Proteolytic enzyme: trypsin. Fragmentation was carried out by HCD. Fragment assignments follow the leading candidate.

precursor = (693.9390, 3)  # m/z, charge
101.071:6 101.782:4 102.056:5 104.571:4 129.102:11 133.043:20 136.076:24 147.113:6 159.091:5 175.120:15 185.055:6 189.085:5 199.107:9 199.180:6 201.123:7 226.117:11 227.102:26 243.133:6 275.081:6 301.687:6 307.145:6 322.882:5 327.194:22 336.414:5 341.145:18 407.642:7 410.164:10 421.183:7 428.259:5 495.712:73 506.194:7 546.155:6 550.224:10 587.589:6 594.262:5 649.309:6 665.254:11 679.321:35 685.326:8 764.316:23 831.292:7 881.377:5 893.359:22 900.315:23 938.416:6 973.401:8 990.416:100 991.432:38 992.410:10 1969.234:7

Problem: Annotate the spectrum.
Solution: y_1+ +K (147.11), y_2+ +C[Carbamidomethyl] (307.15), y_3+ +N (421.18), y_4+ +E (550.22), y_5+ +D (665.25), y_6+ +V (764.32), y_7+ +E (893.36), y_8+ +P (990.42), y_8++ (495.71), b_7+ (831.29), y_1-H2O+ (129.10), y_8-NH3+ (973.40), a_1+ (102.06), a_2+ (189.09), PE-CO internal (199.11), PQ internal (226.12), PE internal (227.10), C[Carbamidomethyl]N internal (275.08), PQD internal (341.15), imm Q (101.07), imm C(cam) (133.04)

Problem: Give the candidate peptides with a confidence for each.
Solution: ESC[Carbamidomethyl]NPQDC[Carbamidomethyl]VPEVDENC[Carbamidomethyl]K
P(correct): 0.99